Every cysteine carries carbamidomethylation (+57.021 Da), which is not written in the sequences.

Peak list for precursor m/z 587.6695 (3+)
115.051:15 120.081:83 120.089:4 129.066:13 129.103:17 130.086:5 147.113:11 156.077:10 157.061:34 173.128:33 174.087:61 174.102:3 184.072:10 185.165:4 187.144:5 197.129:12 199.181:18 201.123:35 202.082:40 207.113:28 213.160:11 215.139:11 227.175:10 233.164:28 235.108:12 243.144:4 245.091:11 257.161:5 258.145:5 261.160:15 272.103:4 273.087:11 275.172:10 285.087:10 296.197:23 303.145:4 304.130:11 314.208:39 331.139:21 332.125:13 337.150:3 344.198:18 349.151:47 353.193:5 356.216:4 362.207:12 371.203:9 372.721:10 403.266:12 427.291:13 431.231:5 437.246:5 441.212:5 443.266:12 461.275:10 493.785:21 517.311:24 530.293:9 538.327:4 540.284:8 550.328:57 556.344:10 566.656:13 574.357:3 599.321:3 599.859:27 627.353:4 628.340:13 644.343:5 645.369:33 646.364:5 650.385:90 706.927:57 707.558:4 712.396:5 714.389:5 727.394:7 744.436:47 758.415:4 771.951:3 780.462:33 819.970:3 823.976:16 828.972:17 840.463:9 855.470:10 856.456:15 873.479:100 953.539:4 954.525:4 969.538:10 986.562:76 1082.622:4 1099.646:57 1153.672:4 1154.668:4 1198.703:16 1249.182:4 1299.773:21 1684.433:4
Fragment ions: 120.081 immonium F, 129.103 y1-H2O, 130.086 y1-NH3, 147.113 y1, 173.128 int(TV-CO), 174.087 a2, 184.072 b2-H2O, 185.165 int(VL-CO), 187.144 int(IT-CO), 197.129 int(IT-H2O), 199.181 int(LI-CO), 201.123 int(TV), 202.082 b2, 207.113 int(SF-CO), 213.160 int(VL), 215.139 int(IT), 227.175 int(LI), 233.164 int(FI-CO), 235.108 int(SF), 243.144 int(NK), 257.161 y2-H2O, 258.145 y2-NH3, 261.160 int(FI), 275.172 y2, 296.197 int(ITV-H2O), 314.208 int(ITV), 331.139 b3-H2O, 332.125 b3-NH3, 344.198 int(FIT-H2O), 349.151 b3, 356.216 int(LIE), 362.207 int(FIT), 371.203 int(QNK), 372.721 y6²⁺, 403.266 y3, 427.291 int(ITVL), 437.246 y7²⁺, 461.275 int(FITV), 493.785 y8²⁺, 517.311 y4, 550.328 y9²⁺, 599.859 y10²⁺, 628.340 y5-NH3, 644.343 b6-H2O, 645.369 y5, 650.385 y11²⁺, 706.927 y12²⁺, 744.436 y6, 758.415 b7-NH3, 771.951 y13-NH3²⁺, 780.462 y13²⁺, 823.976 y14²⁺, 855.470 y7-H2O, 856.456 y7-NH3, 873.479 y7, 969.538 y8-NH3, 986.562 y8, 1082.622 y9-NH3, 1099.646 y9, 1299.773 y11
Peptide: NSFITVLIEVQNKQK
Assignment confidence: 99%
PTMs: none | Precursor error: +1.9 ppm | Intensity explained: 82% | Cleavages seen: 14 of 14 | Species: Homo sapiens | Observed mass: 1759.987 Da

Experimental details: The sample under study is from Homo sapiens. The digesting enzyme was trypsin. Fragmentation method: HCD.